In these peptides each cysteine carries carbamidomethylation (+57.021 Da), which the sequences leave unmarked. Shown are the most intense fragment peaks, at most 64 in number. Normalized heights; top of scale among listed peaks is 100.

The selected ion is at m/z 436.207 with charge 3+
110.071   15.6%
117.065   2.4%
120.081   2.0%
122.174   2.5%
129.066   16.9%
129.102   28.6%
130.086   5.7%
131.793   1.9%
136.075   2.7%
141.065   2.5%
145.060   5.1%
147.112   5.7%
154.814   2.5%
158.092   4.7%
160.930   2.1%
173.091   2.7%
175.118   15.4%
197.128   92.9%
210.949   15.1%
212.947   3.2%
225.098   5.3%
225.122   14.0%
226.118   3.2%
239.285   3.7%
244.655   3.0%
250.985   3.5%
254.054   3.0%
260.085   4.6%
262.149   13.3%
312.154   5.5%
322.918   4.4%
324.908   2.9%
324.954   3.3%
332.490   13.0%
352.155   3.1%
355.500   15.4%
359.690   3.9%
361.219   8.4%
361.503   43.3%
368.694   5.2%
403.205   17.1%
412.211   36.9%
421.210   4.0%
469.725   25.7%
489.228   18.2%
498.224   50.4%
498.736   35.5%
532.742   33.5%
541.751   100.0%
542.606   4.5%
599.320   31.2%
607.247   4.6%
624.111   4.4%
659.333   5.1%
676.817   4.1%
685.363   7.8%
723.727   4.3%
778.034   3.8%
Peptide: (-17.03)-QISGDSHTHVSR (0.99)
Molecular formula: C53H83N19O20 | Explained intensity: 66% | Bond coverage: 9 of 11 | From protein: Suppressor of cytokine signaling 5 (SOCS5, O75159) | Location: 342-353 | Species: Homo sapiens | Residues whose order the peaks leave open: Q1-I2, T8-H9
Peaks accounted for:
110.071: H immonium
117.065: int SG-CO
145.060: int SG
158.092: y_1-NH3+
175.118: y_1+
197.128: a_2+
225.098: int SH
225.122: b_2+
260.085: int SGD
262.149: y_2+
312.154: b_3+
332.490: y_9+++
359.690: y_6-H2O++
361.219: y_3+
361.503: y_10+++
368.694: y_6++
403.205: y_7-H2O++
412.211: y_7++
469.725: y_8++
489.228: y_9-H2O++
532.742: y_10-H2O++
541.751: y_10++
599.320: y_5+

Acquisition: The sample originates from Homo sapiens. The protease used was trypsin. Fragmented by HCD.